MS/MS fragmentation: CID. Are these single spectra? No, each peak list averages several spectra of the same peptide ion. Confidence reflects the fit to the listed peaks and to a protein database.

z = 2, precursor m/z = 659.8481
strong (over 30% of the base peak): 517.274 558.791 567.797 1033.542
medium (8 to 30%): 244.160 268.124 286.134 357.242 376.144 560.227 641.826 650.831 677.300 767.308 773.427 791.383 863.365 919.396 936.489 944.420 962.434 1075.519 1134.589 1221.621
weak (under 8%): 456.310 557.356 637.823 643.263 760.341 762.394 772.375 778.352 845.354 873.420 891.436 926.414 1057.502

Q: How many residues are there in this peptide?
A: Number of residues: 12.

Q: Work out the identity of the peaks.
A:
1033.54,y9+
558.79,y10-H2O++
567.80,y10++
517.27,y9++
268.12,b3-H2O+
286.13,b3+
773.43,y7+
1134.59,y10+
936.49,y8+
244.16,y2+
677.30,int PYDTTV
1221.62,y11+
1075.52,b10+
650.83,parent-H2O++
962.43,b9+
357.24,y3+
376.14,int PYD
944.42,b9-H2O+
863.37,b8+
845.35,b8-H2O+
557.36,y5+
1057.50,b10-H2O+
643.26,b6-H2O+
456.31,y4+

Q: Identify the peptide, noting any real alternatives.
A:
#1 PSTPYDTTVLPK, confident

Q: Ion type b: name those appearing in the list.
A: b3, b8, b9 and b10.

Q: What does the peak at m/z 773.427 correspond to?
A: m/z 773.427, ion y7+, the last 7 residues (DTTVLPK), charge 1+.

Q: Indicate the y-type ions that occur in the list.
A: y2, y3, y4, y5, y7, y8, y9, y10 and y11.